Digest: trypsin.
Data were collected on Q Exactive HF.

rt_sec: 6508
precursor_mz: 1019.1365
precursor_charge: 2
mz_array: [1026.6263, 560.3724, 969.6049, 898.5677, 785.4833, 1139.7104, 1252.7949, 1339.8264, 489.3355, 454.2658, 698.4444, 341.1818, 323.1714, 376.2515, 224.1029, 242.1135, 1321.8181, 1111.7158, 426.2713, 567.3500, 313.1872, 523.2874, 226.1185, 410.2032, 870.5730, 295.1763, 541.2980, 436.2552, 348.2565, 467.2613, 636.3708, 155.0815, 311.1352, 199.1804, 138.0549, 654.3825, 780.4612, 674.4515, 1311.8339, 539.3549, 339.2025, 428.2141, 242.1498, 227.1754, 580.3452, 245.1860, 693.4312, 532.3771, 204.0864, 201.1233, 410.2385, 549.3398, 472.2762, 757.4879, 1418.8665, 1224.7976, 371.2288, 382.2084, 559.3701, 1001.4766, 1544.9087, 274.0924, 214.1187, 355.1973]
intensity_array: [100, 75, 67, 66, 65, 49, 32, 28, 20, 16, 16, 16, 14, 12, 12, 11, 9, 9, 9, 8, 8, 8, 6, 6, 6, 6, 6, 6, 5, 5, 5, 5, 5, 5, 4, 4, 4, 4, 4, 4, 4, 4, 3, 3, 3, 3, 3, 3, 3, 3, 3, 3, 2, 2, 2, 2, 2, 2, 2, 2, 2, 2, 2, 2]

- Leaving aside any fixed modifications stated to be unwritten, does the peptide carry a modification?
  Yes, it has a TMTpro tag on the N-terminus.

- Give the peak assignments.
  y2 (245.1860), y7 (698.4444), b1 (376.2515), b2 (489.3355), b3 (560.3724), b5 (785.4833), b6 (898.5677), b7 (969.6049), b8 (1026.6263), b9 (1139.7104), b10 (1252.7949), b11 (1339.8264), y2-H2O (227.1754), b11-H2O (1321.8181), b12-H2O (1418.8665), a1 (348.2565), a3 (532.3771), a5 (757.4879), a6 (870.5730), a9 (1111.7158), a10 (1224.7976), a11 (1311.8339), int PG (155.0815), int LS (201.1233), int SPG-H2O (224.1029), int PQ (226.1185), int SPG (242.1135), int QL (242.1498), int QLA (313.1872), int PQL (339.2025), int PGSV (341.1818), int LSPG (355.1973), int GLLS (371.2288), int LAPQ (410.2385), int PGSVL (454.2658), int PQLAG (467.2613), int PGSVLL (567.3500), int PQLAGL (580.3452)

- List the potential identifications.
  (+304.21)-ALAPQLAGLLSPGSVLLL (prob. 0.99)